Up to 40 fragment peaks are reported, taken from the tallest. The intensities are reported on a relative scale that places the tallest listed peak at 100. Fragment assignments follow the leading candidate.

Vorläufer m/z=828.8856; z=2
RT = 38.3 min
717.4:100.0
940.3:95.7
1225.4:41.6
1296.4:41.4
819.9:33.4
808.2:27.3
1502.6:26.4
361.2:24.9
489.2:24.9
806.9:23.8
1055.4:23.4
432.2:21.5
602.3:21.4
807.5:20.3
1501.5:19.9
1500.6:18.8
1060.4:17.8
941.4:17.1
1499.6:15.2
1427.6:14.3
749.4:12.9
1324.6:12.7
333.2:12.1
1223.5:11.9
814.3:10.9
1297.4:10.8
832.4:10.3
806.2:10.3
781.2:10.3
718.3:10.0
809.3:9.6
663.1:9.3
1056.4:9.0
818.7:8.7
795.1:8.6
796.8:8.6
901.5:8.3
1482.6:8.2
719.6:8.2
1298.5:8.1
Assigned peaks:
y(7) 940.3
y(8) 1055.4
y(10) 1225.4
y(11) 1296.4
b(1) 361.2
b(2) 432.2
b(3) 489.2
b(4) 602.3
b(5) 717.4
b(6) 832.4
b(7) 1060.4
b(8) 1223.5
b(9) 1324.6
b(11) 1482.6
y(6)-NH3 808.2
b(6)-H2O 814.3
a(1) or y(3) 333.2
precursor-H2O²⁺ 819.9
b(5) iso1 718.3
y(6)-NH3 iso1 809.3
y(7) iso1 941.4
y(8) iso1 1056.4
y(11) iso1 1297.4
Sequences that fit:
* (tmt)-MAGIDDC(nem)YTSAR - very high
Modified residues: a TMT 6/10/11-plex tag on the N-terminus and N-ethylmaleimide on C7 | Elemental formula: C66[13C]4H110N17[15N]O24S2 | Calculated monoisotopic mass: 1655.7486 Da | Error: +4.8 ppm | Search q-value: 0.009 | Measured neutral mass: 1655.757 Da | Peptide ends: one end was not made by the enzyme

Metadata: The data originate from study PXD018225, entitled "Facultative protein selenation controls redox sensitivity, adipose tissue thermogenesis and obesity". Sample from Mus musculus. Digestion was done with trypsin. Instrument used: LTQ Orbitrap Velos. Fragmentation used: CID. Low-resolution MS/MS; allow 0.5 m/z on fragment masses.